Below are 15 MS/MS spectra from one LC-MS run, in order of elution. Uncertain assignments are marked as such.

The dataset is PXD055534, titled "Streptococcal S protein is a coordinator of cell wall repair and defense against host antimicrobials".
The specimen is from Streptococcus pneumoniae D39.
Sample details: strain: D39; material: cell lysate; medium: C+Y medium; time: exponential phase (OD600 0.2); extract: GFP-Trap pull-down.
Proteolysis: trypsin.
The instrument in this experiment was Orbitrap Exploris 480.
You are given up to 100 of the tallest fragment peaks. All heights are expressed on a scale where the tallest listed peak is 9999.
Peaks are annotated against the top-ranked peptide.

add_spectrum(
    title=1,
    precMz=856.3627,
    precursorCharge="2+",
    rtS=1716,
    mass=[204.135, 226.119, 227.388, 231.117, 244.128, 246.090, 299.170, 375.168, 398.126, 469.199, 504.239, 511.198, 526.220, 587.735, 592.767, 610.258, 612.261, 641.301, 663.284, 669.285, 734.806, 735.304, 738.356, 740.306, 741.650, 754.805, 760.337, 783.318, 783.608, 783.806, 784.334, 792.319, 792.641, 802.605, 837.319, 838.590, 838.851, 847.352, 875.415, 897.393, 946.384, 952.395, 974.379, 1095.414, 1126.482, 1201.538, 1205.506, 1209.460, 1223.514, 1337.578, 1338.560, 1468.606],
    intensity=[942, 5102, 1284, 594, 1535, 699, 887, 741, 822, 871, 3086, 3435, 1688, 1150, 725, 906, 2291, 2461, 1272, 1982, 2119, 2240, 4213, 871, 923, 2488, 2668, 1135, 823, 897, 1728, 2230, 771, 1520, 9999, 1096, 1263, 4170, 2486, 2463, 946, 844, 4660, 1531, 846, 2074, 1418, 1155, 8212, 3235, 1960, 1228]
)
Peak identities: 837.319 = b8, 1223.514 = y12, 226.119 = b3-H2O, 974.379 = b9, 738.356 = y8, 847.352 = precursor-H2O 2+, 1337.578 = y13, 504.239 = y6, 754.805 = b15 2+, 875.415 = y9, 641.301 = y7, 612.261 = y12 2+, 735.304 = y14 2+ M+1, 734.806 = y14 2+, 669.285 = y13 2+, 784.334 = y15 2+, 244.128 = b3, 1205.506 = y12-H2O, 1468.606 = y14, 783.318 = b16 2+, 946.384 = a9, 204.135 = y2, 1126.482 = y11, 375.168 = b4, 246.090 = MN internal, 231.117 = VM internal
Match: GSVMNPNDHPHGGGEGK, carrying a sodium ion in place of a proton (+21.982 Da) at an undetermined site
Confidence: 90%
Close rivals: none found

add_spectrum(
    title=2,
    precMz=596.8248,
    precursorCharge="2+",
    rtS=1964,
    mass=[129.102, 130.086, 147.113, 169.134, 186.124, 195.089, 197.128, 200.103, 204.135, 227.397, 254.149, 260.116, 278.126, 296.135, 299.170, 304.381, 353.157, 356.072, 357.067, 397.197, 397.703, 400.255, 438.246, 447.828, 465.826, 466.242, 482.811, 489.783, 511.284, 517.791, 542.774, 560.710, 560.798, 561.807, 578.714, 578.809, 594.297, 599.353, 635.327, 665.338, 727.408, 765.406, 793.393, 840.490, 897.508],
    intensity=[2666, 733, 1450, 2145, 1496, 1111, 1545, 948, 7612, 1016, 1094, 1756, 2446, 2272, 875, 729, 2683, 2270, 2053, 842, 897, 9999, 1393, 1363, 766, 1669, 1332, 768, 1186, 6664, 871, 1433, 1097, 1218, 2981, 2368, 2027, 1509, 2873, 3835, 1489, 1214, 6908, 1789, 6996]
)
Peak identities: 400.255 = y4, 204.135 = y2, 897.508 = y9, 793.393 = b8, 517.791 = y10 2+, 665.338 = b7, 353.157 = b4, 129.102 = y1-H2O, 278.126 = b3-H2O, 296.135 = b3, 169.134 = PV-CO internal, 594.297 = b6, 840.490 = y8, 466.242 = b5, 197.128 = PV internal, 599.353 = y6, 186.124 = y2-H2O, 727.408 = y7, 147.113 = y1, 438.246 = a5, 511.284 = y5-NH3, 195.089 = HG internal, 254.149 = PVG internal, 200.103 = QA internal, 299.170 = GLQ internal, 397.197 = b8 2+, 130.086 = y1-NH3
Match: ASHGLQAQPVGK
Confidence: 99%
Close rivals: none found
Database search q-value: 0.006; Specificity: one end was not made by the enzyme; Residues the ladder does not order: A1-S2, P9-V10

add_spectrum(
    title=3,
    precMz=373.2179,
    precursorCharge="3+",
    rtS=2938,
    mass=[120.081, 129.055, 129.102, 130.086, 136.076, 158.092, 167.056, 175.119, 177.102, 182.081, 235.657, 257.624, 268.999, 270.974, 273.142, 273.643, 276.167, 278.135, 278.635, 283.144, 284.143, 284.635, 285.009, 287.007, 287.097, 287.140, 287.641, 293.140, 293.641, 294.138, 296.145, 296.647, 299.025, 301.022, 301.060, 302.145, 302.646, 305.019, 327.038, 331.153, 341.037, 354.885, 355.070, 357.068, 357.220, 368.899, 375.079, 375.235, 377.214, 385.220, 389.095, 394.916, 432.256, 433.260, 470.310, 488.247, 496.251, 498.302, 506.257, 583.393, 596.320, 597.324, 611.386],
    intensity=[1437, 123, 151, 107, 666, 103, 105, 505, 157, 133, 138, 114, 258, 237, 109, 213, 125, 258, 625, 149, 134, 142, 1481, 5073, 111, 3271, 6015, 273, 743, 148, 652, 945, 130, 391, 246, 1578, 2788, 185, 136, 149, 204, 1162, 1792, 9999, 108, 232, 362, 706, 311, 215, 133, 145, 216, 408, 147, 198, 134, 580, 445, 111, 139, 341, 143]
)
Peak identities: 120.081 = b2-NH3 2+, 498.302 = b4, 175.119 = y1, 506.257 = y4, 377.214 = y3, 385.220 = b3, 488.247 = y4-H2O, 470.310 = a4, 611.386 = b5, 276.167 = y2, 583.393 = a5, 357.220 = a3, 158.092 = y1-NH3
Match: VRELLETTR at M+1
Confidence: 90%
Close rivals: none found
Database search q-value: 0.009; Residues the ladder does not order: V1-E3

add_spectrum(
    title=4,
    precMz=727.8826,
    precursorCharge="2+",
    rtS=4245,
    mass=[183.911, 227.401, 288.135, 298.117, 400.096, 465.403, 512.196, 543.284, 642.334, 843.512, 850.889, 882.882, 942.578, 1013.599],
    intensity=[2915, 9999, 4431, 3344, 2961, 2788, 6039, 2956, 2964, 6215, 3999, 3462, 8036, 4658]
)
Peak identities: 942.578 = y9, 843.512 = y8, 512.196 = b5, 1013.599 = y10
Match: MGDHAVAIAQATIR at M+1
Confidence: 60%
Close rivals: something unlisted 40%

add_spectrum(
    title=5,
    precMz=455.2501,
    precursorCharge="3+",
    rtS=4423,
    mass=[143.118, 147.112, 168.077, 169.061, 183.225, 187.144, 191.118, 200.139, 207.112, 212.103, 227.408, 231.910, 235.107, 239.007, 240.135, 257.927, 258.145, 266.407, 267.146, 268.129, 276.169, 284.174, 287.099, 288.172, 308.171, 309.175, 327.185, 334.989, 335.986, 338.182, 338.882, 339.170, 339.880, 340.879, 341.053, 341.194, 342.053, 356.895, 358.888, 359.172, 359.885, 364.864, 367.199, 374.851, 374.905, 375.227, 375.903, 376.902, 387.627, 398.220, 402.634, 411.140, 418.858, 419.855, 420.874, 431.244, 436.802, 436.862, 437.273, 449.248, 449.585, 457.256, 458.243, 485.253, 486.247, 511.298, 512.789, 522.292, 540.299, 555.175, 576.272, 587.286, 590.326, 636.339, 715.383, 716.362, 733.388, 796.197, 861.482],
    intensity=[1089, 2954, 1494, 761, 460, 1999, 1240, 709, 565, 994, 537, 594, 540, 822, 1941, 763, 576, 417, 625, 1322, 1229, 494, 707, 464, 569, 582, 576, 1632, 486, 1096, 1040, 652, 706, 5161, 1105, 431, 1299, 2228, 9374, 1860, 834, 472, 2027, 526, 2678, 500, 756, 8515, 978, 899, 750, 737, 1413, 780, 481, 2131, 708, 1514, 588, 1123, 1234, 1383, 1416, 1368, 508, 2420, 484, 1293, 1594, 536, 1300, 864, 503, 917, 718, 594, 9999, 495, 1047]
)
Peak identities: 733.388 = y6, 147.112 = y1, 431.244 = y7 2+, 367.199 = y6 2+, 359.172 = PNF internal, 540.299 = y9 2+, 168.077 = b2-H2O, 458.243 = PNFV internal, 485.253 = b5-H2O, 268.129 = b3-NH3, 522.292 = y4, 449.585 = precursor-H2O 3+ M+1, 449.248 = precursor-H2O 3+, 338.182 = b4-H2O, 861.482 = y7, 636.339 = y5, 587.286 = PNFVE internal, 169.061 = b2-NH3, 715.383 = y6-H2O, 339.170 = b4-NH3, 267.146 = b3-H2O, 716.362 = y6-NH3, 258.145 = y2-H2O, 375.227 = y3
Match: QGVAFKPNFVEK
Confidence: 99%
Close rivals: none found
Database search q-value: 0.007; Specificity: one end was not made by the enzyme; Residues the ladder does not order: Q1-V3, A4-F5, V10-E11

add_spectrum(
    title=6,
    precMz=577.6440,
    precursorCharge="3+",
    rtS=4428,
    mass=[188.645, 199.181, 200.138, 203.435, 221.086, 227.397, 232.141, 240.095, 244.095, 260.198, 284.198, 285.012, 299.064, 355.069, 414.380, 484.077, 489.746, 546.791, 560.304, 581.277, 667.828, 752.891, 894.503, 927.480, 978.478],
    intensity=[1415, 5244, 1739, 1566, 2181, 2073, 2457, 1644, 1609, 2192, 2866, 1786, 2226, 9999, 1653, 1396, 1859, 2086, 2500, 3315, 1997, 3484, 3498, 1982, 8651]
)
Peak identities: 978.478 = y9, 199.181 = a2, 581.277 = y5, 284.198 = b3, 232.141 = y2, 667.828 = y13 2+, 489.746 = y9 2+, 244.095 = GGE internal
Match: LIGIGGELPDGKPHDGR
Confidence: 90%
Close rivals: none found
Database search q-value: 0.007; Specificity: one end was not made by the enzyme; Residues the ladder does not order: L1-G3, G5-L8, P9-K12, P13-D15, G16-R17

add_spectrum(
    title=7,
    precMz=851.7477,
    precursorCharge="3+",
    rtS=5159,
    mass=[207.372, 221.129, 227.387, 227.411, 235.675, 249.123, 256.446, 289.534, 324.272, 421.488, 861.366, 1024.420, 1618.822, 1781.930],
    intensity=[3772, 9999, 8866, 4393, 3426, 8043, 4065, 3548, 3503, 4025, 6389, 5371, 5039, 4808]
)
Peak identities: 221.129 = a2, 249.123 = b2, 861.366 = y8, 1024.420 = y9
Match: TFLSDDQKPLGQVVYGNGNNEEK at M+1
Confidence: 60%
Close rivals: something unlisted 40%

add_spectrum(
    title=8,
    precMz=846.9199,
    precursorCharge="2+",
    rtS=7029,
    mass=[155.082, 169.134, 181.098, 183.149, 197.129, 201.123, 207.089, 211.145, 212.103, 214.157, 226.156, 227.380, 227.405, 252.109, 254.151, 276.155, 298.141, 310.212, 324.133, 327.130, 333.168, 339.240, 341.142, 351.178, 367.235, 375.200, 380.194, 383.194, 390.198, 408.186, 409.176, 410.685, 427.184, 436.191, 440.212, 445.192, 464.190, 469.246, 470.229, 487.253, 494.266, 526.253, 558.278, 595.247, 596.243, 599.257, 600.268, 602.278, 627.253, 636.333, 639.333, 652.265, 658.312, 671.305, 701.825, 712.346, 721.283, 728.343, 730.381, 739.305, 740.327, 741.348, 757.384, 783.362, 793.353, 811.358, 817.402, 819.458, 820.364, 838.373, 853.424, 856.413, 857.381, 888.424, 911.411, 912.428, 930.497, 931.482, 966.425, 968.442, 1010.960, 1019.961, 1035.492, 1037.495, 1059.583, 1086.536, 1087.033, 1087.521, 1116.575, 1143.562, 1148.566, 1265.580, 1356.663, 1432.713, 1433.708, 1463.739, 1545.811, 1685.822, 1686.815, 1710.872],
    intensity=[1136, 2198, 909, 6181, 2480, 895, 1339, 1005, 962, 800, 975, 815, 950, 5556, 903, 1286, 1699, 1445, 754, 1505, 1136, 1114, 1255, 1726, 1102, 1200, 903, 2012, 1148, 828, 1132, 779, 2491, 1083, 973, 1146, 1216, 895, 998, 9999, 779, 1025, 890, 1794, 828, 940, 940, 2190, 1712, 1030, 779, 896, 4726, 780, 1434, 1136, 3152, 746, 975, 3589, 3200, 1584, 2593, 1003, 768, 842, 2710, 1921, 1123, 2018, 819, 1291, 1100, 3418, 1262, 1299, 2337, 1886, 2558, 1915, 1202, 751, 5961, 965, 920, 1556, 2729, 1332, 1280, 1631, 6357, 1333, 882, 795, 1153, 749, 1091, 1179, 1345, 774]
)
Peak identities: 1148.566 = y10, 1035.492 = y9, 658.312 = y6, 888.424 = y8, 757.384 = y7, 427.184 = b4-H2O, 375.200 = y3, 445.192 = b4, 526.253 = b5-H2O, 201.123 = a2, 639.333 = b6-H2O, 1463.739 = y13
Match: EVDTVLFMVPADEAR at M+1
Confidence: 99%
Close rivals: none found
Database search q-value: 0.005; Residues the ladder does not order: E1-V2, D3-T4, P10-D12, E13-R15

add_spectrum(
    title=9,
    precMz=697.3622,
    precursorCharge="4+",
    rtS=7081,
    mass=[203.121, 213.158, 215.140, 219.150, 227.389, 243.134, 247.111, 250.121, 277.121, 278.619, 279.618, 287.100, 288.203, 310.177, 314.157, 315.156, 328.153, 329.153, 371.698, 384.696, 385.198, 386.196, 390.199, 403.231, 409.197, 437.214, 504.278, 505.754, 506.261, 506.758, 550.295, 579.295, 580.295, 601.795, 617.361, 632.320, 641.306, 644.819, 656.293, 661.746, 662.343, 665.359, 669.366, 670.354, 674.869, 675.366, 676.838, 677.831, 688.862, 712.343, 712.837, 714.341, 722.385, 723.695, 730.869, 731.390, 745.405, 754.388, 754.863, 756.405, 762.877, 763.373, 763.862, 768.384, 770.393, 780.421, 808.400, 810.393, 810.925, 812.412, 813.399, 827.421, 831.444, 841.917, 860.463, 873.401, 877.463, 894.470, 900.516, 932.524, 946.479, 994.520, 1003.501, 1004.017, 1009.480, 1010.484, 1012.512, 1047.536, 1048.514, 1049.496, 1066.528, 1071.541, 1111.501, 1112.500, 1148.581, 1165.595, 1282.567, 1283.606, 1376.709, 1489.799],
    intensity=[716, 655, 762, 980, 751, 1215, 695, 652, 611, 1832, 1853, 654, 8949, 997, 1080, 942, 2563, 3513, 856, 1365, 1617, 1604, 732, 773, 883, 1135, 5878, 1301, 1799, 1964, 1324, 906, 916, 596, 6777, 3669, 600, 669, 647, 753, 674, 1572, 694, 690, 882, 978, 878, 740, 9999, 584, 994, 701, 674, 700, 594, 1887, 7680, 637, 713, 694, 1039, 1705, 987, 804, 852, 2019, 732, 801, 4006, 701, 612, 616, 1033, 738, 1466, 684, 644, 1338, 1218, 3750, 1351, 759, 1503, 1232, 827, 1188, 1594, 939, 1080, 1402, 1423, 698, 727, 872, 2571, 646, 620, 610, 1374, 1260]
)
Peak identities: 688.862 = b12 2+, 288.203 = y2, 745.405 = b13 2+, 617.361 = y5, 504.278 = y4, 810.925 = b14 2+, 632.320 = b11 2+, 780.421 = y6, 386.196 = y3-NH3, 1003.501 = b18 2+, 860.463 = b15 2+, 1066.528 = y9, 1049.496 = y9-NH3, 1376.709 = b12, 946.479 = b17 2+, 894.470 = y7, 550.295 = b5, 1489.799 = b13, 243.134 = LE internal, 1010.484 = y8 M+1, 437.214 = b4, 1048.514 = y9-H2O, 831.444 = b8-H2O, 1009.480 = y8, 403.231 = y3, 215.140 = LT internal, 723.695 = b19 3+, 287.100 = GDN internal, 1165.595 = y10
Match: AVEHLGLEREELIMVGDNYLTDIR at M+1
Confidence: 99%
Close rivals: none found
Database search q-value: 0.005; Residues the ladder does not order: A1-H4, G6-E11, I23-R24

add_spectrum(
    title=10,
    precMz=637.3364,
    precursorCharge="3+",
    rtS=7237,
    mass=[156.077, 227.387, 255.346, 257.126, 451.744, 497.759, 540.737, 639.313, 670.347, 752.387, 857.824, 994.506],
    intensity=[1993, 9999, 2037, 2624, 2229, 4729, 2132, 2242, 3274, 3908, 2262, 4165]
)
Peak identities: 497.759 = b8 2+, 994.506 = b8, 752.387 = b6, 670.347 = y7, 257.126 = y2, 639.313 = b5, 156.077 = y1
Match: RDHMVLLEFVTAAGITH
Confidence: 90%
Close rivals: none found
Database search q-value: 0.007; Specificity: one end was not made by the enzyme; Residues the ladder does not order: R1-V5, L7-E8, F9-V10, T11-I15

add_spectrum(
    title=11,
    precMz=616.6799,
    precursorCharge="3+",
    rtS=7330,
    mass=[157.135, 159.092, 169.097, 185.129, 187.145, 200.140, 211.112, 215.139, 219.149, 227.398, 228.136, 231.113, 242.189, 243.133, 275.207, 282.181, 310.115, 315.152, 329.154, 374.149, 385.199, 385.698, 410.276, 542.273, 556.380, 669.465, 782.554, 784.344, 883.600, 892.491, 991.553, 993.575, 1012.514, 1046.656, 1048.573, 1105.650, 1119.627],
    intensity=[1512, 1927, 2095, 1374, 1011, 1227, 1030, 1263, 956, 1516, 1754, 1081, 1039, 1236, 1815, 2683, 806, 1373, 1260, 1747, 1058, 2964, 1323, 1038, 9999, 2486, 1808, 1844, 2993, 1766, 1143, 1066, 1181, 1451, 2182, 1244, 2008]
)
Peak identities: 556.380 = y5, 883.600 = y8, 282.181 = IPA internal, 669.465 = y6, 159.092 = imm W, 784.344 = b7-NH3, 275.207 = y2, 782.554 = y7, 374.149 = b3, 1046.656 = y9, 410.276 = PAIK internal
Match: MQNLGWAYTLIPAIKK at M+1
Confidence: 90%
Close rivals: none found
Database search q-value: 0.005; Residues the ladder does not order: M1-N3, L4-A7, P12-I14

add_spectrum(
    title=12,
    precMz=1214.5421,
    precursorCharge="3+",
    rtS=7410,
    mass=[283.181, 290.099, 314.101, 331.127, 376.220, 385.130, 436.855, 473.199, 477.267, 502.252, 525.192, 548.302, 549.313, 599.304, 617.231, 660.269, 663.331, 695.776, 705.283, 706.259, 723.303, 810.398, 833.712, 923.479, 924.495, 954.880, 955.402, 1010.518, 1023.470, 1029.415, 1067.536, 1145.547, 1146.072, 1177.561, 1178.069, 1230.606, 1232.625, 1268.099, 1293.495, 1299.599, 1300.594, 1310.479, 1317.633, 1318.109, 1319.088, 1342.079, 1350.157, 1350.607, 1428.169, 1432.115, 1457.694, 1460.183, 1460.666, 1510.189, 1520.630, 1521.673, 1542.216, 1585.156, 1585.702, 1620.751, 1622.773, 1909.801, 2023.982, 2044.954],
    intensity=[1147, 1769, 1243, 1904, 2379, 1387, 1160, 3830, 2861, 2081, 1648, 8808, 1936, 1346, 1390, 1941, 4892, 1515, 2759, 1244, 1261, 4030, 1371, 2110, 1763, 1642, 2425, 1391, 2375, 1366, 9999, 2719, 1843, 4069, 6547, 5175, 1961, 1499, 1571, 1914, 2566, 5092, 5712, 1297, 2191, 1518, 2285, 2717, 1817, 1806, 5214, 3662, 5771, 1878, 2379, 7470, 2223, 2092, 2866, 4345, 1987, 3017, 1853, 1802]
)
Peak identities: 1067.536 = y10, 548.302 = y5, 1521.673 = y14, 1178.069 = y22 2+ M+1, 1317.633 = y12, 1457.694 = y14-CH4SO, 1230.606 = y11, 663.331 = y6, 1620.751 = y15, 1177.561 = y22 2+, 810.398 = y7, 473.199 = b5, 1460.183 = y27 2+, 477.267 = y4, 705.283 = b7-H2O, 1300.594 = y12-NH3, 376.220 = y3, 923.479 = y8, 1299.599 = y24 2+, 331.127 = SNE internal, 1428.169 = y27-CH4SO 2+, 1010.518 = y9, 723.303 = b7, 706.259 = b7-NH3
Match: AASNESYGYTEDPIVSSDIVGM[Oxidation]SYGSLFDATQTK with a sodium ion in place of a proton (+21.982 Da); the site is not settled
Confidence: 90%
Close rivals: none found

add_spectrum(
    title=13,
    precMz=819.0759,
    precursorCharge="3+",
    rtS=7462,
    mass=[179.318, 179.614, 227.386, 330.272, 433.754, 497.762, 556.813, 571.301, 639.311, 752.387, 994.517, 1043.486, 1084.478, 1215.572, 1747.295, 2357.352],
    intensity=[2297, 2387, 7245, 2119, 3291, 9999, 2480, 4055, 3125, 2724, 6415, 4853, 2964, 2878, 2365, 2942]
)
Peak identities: 497.762 = b8 2+, 994.517 = b8, 1043.486 = y10, 571.301 = b9 2+, 639.311 = b5, 1215.572 = y12, 752.387 = b6
Match: RDHMVLLEFVTAAGITHGMDEL
Confidence: 90%
Close rivals: none found
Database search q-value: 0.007; Specificity: one end was not made by the enzyme; Residues the ladder does not order: R1-V5, L7-E8, T11-A12, A13-L22

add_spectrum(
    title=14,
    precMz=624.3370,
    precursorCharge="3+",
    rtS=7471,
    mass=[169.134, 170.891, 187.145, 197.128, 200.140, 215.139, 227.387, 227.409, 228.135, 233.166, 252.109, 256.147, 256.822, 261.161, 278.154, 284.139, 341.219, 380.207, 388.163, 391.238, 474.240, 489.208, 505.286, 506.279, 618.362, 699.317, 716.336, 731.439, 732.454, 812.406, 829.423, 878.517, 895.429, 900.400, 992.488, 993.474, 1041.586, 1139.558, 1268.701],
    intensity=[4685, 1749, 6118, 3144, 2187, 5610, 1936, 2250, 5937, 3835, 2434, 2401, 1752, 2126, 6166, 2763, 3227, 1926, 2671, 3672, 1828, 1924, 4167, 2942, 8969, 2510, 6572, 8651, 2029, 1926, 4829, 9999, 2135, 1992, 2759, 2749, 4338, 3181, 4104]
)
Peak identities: 878.517 = y7, 618.362 = y5, 731.439 = y6, 716.336 = b6, 278.154 = y2, 187.145 = a2, 228.135 = NL internal, 215.139 = b2, 829.423 = b7, 1041.586 = y8, 505.286 = y4, 1268.701 = y10, 233.166 = FL-CO internal, 391.238 = y3, 341.219 = LLN internal, 1139.558 = b9, 197.128 = b2-H2O, 992.488 = b8, 388.163 = SYH internal, 699.317 = b6-NH3, 252.109 = HN internal, 200.140 = NL-CO internal, 261.161 = FL internal, 812.406 = b7-NH3, 489.208 = TSYH internal
Match: LTSYHNLYFLLNLMK at M+1
Confidence: 99%
Close rivals: none found
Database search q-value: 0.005; Residues the ladder does not order: L1-T2, S3-H5, M14-K15

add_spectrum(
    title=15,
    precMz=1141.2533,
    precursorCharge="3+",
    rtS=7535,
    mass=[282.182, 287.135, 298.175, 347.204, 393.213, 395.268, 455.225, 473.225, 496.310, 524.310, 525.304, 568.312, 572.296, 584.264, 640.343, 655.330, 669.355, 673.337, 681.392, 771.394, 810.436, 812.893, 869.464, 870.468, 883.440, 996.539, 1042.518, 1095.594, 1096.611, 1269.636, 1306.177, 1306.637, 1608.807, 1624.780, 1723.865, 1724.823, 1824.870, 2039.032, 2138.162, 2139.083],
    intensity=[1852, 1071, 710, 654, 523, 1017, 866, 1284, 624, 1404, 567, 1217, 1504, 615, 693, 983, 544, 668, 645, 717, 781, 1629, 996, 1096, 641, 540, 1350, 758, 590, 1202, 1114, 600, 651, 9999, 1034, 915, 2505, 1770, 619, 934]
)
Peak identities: 1624.780 = y15, 1824.870 = y17, 282.182 = PAI internal, 2039.032 = y19, 812.893 = y15 2+, 572.296 = PMMLV internal, 524.310 = PAILE internal, 1042.518 = y10, 473.225 = PMML internal, 568.312 = b6, 1269.636 = y12, 870.468 = y8, 287.135 = b3, 1723.865 = y16, 395.268 = PAIL internal, 455.225 = b5, 810.436 = b8, 771.394 = y7, 298.175 = TVP internal, 640.343 = y6, 673.337 = PMMLVT internal, 347.204 = y3, 681.392 = b7
Match: SAQPAILEPMMLVTITVPEENLGDVMGHVTAR at M+2
Confidence: 90%
Close rivals: none found
Residues the ladder does not order: S1-Q3, P4-A5, P9-V13, T14-I15, P18-E20, N21-L22, G23-D24, G27-V29, T30-R32